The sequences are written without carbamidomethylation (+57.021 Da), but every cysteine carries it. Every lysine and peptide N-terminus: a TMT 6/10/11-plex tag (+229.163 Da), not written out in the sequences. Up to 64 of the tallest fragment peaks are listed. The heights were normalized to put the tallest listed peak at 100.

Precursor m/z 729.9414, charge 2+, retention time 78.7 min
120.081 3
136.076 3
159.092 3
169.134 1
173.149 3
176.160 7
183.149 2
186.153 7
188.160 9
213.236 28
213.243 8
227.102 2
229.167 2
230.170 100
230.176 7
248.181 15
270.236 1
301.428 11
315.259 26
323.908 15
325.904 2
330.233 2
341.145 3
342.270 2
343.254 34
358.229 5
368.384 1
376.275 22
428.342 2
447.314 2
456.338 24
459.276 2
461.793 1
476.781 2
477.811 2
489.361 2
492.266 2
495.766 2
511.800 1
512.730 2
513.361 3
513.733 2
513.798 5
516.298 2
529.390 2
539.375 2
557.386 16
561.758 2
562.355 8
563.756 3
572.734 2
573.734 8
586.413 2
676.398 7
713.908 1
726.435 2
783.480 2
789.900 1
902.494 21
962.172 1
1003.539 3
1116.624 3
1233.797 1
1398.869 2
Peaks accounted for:
m/z 376.28: y1 +K
m/z 562.36: y2 +W
m/z 676.40: y3 +N
m/z 902.49: y5 +PE
m/z 1003.54: y6 +T
m/z 1116.62: y7 +L
m/z 343.25: b1 +I
m/z 456.34: b2 +L
m/z 557.39: b3 +T
m/z 783.48: b5 +PE
m/z 539.38: b3-H2O
m/z 315.26: a1
m/z 428.34: a2
m/z 529.39: a3
m/z 341.15: internal-PEN
m/z 159.09: imm W
m/z 230.17: tag ion
Peptide candidates:
- ILTPENWK (99%)
Theoretical neutral mass: 1457.8648 Da | Error: +2.4 ppm | Explained intensity: 59% | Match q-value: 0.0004 | Species: Mus musculus

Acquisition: Taxon: Mus musculus. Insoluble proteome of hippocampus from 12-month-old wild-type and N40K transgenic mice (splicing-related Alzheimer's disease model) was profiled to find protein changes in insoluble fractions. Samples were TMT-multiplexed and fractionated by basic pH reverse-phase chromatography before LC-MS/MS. Conditions of this sample: run type: fraction series; material: hippocampus; time: 12 months of age; extract: RIPA-insoluble fraction (8 M urea, 2% SDS); tmt mix: wild type and N40K transgenic; fraction: 29. Digestion was done with trypsin. The spectra come from Q Exactive HF, and fragmentation was by HCD.